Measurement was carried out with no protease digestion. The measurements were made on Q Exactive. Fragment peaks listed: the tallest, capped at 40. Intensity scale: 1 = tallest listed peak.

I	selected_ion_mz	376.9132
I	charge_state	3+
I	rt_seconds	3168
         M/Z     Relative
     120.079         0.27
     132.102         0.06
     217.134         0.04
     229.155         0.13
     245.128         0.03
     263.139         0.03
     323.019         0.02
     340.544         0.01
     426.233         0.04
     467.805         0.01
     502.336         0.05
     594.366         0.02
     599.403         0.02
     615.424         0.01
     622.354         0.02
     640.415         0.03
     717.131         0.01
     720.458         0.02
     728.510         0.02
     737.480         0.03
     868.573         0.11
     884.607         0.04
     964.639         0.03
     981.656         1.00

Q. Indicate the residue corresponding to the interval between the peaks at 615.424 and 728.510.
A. Observed 113.086, residue mass 113.084, matched to leucine or isoleucine (L/I).

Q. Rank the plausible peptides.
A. FPRLLTRIL - almost certain

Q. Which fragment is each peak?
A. 132.102 is y1+; 502.336 is y4+; 615.424 is y5+; 728.510 is y6+; 884.607 is y7+; 981.656 is y8+; 245.128 is b2+; 964.639 is y8-NH3+; 217.134 is a2+; 737.480 is int. PRLLTR; 120.079 is imm. F

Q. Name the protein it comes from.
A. COMM domain-containing protein 10 (COMMD10, Q9Y6G5), residues 30 to 38.

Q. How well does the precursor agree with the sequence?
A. Expected m/z 376.9132; deviation -0.1 ppm.

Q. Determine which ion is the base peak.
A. The peak at m/z 981.656 is assigned to y8+, which represents the last 8 residues (PRLLTRIL), charge 1+.

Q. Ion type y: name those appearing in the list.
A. y1, y4, y5, y6, y7 and y8.